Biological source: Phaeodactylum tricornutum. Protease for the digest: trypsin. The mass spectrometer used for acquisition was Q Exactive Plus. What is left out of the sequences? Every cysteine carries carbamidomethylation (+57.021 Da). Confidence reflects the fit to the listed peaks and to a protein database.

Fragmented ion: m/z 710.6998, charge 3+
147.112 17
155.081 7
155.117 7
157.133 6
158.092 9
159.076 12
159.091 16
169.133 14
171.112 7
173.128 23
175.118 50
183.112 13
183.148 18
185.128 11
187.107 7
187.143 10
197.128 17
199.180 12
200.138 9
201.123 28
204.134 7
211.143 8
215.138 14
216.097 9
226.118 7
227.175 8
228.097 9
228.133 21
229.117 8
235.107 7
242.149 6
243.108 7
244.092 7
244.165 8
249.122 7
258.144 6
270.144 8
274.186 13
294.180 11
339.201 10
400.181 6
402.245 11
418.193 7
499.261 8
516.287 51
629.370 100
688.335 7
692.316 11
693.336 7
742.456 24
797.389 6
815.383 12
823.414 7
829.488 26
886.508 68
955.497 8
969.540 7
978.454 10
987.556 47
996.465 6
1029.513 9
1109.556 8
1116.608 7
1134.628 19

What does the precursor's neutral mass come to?
The m/z less the proton mass (1.00728), all multiplied by 3, is 2129.078 Da.

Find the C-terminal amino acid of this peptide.
Arginine, R.

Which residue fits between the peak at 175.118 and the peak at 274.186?
The step is 99.068; valine (V) has residue mass 99.068 and matches it.

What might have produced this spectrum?
ISSSGVSGASYFTGSIINQVR
Match confidence: 99%

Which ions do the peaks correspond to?
158.092 -> y1-NH3; 159.076 -> AS internal; 173.128 -> a2; 175.118 -> y1; 183.112 -> b2-H2O; 187.107 -> VS internal; 199.180 -> II-CO internal; 200.138 -> IN-CO internal; 201.123 -> b2; 216.097 -> SGA internal; 227.175 -> II internal; 228.133 -> IN internal; 243.108 -> NQ internal; 249.122 -> FT internal; 258.144 -> GSI internal; 270.144 -> b3-H2O; 274.186 -> y2; 402.245 -> y3; 499.261 -> y4-NH3; 516.287 -> y4; 629.370 -> y5; 742.456 -> y6; 815.383 -> b10-H2O; 829.488 -> y7; 886.508 -> y8; 969.540 -> y9-H2O; 978.454 -> b11-H2O; 987.556 -> y9; 996.465 -> b11; 1116.608 -> y10-H2O; 1134.628 -> y10

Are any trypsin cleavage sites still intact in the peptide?
No, none.

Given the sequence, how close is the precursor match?
The calculated m/z is 710.6990, so the error is +1.1 ppm.